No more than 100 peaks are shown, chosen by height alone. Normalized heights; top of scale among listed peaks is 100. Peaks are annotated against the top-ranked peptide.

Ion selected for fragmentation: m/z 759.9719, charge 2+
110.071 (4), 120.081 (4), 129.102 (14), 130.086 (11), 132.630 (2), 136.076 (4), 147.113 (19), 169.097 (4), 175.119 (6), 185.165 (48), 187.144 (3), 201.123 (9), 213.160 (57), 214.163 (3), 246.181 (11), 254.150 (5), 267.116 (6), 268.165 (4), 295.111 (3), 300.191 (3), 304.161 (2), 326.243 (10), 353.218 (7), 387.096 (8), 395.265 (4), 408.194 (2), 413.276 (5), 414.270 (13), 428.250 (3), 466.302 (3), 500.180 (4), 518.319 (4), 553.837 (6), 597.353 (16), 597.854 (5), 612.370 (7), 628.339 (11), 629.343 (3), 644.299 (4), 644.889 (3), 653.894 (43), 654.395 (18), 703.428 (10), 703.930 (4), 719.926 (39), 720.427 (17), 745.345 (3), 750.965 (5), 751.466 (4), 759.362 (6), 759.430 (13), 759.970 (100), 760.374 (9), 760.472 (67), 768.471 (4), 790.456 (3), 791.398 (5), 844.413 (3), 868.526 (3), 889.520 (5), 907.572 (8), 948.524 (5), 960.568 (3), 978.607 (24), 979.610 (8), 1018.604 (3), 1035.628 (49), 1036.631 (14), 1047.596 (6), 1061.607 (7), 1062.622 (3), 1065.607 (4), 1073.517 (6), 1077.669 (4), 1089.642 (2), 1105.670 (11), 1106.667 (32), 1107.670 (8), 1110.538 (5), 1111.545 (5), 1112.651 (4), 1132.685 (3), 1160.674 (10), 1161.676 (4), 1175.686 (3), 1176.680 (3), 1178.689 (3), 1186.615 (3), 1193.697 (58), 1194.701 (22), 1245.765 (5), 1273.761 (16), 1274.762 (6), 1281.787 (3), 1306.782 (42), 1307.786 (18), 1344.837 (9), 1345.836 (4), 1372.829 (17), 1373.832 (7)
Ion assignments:
y1 147.113
y2 246.181
y4 414.270
y6 612.370
y7 768.471
y9 978.607
y10 1035.628
y10++ 518.319
y11 1106.667
y11++ 553.837
y12 1193.697
y12++ 597.353
y13 1306.782
y13++ 653.894
y14++ 703.428
b2 213.160
b3 326.243
b4 413.276
b9 907.572
b11 1105.670
b13 1273.761
b14 1372.829
y1-H2O 129.102
y1-NH3 130.086
y3-NH3 300.191
y10-NH3 1018.604
y11-NH3 1089.642
y12-H2O 1175.686
y12-NH3 1176.680
y13-H2O++ 644.889
b4-H2O 395.265
b5-H2O 466.302
a2 185.165
a11 1077.669
a13 1245.765
a14 1344.837
precursor-H2O++ 750.965
precursor++ 759.970
internal PA 169.097
internal LS 201.123
internal GPL 268.165
b2 isotope 214.163
y12++ isotope 597.854
y13++ isotope 654.395
y14++ isotope 703.930
precursor-H2O++ isotope 751.466
precursor++ isotope 760.472
y9 isotope 979.610
y10 isotope 1036.631
y11 isotope 1107.670
y12 isotope 1194.701
b13 isotope 1274.762
y13 isotope 1307.786
a14 isotope 1345.836
b14 isotope 1373.832
Rank 1: LVLSAGPLRPTPAVK
Probability correct: 99%
Theoretical neutral mass: 1517.9293 Da | Intensity explained: 77% | Source protein: Trans-2,3-enoyl-CoA reductase-like (TECRL, Q5HYJ1) | Precursor neutral mass: 1517.929 Da | Residues whose order the peaks leave open: P7-L8, P10-T11, P12-A13

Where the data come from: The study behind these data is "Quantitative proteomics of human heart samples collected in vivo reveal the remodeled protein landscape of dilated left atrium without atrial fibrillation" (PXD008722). This sample is of Homo sapiens origin. The sample: material: right atrium biopsy; clinical group: mitral valve regurgitation; fraction: 6. Cleavage enzyme: trypsin. Instrument: Q Exactive, HCD.